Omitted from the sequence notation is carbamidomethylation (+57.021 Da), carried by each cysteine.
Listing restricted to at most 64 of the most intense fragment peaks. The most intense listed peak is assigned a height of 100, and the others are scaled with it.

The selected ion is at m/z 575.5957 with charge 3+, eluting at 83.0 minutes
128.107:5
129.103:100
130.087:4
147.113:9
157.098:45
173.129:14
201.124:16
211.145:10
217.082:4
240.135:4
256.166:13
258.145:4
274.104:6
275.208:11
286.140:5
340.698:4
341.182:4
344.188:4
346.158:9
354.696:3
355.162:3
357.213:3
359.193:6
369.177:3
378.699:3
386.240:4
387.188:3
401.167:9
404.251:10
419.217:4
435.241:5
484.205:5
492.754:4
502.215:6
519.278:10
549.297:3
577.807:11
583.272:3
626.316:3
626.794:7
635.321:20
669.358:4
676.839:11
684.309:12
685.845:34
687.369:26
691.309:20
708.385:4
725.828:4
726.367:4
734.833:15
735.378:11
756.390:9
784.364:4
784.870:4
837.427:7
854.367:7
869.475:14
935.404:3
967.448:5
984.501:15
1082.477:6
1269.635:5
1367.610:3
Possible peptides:
- LHQVT(+79.97)FEVPTCEGK | 90%
Modified residues: phosphorylation on T5
Formula: C72H114N19O26PS
Precursor error: +0.7 ppm
Backbone bonds with an ion: 3 of 13
Organism: Homo sapiens
Fragment ions: y1-H2O (129.103) | y6 (691.309) | y1 (147.113) | y6++ (346.158) | b7-H3PO4 (837.427) | y1-NH3 (130.087) | b7-H3PO4++ (419.217) | b6-H3PO4 (708.385) | b7 (935.404) | b6-H3PO4++ (354.696)

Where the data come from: Sample origin: Homo sapiens. Recorded for this sample: material: brain tissue, hippocampal formation; clinical group: Alzheimer's disease (Braak stage III-IV); extract: Fe(III)-IMAC phosphopeptide enrichment. Proteolysis was carried out with trypsin. Run on Q Exactive HF, fragmented with HCD.